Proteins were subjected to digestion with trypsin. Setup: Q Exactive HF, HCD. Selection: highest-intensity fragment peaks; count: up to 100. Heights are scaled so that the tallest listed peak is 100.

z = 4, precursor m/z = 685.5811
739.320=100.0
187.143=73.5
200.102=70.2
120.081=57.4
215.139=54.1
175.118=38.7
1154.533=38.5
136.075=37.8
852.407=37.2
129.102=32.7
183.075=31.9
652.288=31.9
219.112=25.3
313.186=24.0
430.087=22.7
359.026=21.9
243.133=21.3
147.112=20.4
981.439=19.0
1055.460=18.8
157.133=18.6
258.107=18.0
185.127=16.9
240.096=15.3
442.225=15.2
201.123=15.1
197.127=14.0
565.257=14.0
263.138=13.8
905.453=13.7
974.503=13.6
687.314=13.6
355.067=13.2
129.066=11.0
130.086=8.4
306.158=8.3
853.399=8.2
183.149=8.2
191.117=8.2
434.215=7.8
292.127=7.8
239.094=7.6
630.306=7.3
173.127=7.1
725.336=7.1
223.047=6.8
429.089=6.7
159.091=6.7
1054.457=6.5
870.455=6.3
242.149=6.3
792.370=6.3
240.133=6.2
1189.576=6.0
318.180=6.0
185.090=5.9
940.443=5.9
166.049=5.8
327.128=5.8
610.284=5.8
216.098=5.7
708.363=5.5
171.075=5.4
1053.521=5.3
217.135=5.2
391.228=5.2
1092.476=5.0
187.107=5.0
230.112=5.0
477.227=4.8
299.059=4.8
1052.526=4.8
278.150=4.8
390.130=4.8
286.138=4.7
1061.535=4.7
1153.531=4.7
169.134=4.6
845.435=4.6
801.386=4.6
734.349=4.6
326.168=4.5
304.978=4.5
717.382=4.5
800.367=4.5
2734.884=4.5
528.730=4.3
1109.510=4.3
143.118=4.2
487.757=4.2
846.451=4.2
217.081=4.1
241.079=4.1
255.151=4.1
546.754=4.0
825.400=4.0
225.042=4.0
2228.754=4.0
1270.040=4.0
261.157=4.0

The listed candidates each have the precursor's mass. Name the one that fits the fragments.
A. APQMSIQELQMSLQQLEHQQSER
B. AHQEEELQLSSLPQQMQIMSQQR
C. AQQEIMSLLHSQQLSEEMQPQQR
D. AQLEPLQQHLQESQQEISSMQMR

It is D, AQLEPLQQHLQESQQEISSMQMR.

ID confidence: near certain
Explained peaks: 175.12: y1, 183.08: b2-NH3, 200.10: b2, 306.16: y2, 313.19: b3, 434.22: y3, 442.23: b4, 565.26: y4, 610.28: y10-H2O(2+), 652.29: y5, 708.36: b12(2+), 734.35: y18(3+), 739.32: y6, 852.41: y7, 981.44: y8, 1092.48: y9-NH3, 1109.51: y9
Probable second peptide in the scan: FAVFLSEVSENK (2+), giving 147.11: y1, 219.11: b2, 261.16: y2, 318.18: b3, 477.23: y4, 792.37: y7, 905.45: y8, 1052.53: y9